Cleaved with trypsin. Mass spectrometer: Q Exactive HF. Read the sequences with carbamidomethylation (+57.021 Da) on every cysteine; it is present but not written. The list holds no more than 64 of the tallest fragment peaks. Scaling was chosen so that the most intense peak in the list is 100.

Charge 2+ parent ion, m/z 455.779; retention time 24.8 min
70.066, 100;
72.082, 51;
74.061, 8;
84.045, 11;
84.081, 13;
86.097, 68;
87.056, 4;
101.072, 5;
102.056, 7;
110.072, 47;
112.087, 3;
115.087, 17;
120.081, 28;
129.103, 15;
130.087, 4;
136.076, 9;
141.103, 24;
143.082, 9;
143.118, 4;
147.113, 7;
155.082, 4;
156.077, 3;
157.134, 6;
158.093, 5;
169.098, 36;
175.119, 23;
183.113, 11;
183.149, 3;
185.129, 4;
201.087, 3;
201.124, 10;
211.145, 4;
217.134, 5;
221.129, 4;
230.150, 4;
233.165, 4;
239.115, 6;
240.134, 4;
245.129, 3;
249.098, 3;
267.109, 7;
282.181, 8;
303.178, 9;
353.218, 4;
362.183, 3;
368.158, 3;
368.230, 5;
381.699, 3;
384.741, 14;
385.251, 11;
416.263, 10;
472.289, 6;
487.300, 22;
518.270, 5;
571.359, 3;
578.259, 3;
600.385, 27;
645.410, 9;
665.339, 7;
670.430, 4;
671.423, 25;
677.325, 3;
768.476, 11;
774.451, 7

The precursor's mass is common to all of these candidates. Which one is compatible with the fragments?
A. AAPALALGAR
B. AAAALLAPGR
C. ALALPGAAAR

The peptide is AAPALALGAR (A).

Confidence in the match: 99%
Peak annotations:
70.066 imm. P
86.097 imm. L/I
112.087 imm. R-17
115.087 a2
141.103 AP-28 internal
143.082 b2
157.134 AL-28 internal
158.093 y1-17
169.098 AP internal
175.119 y1
185.129 AL internal
240.134 b3
282.181 PAL internal
303.178 y3
353.218 APAL internal
384.741 y8^2
416.263 y4
487.300 y5
600.385 y6
671.423 y7
768.476 y8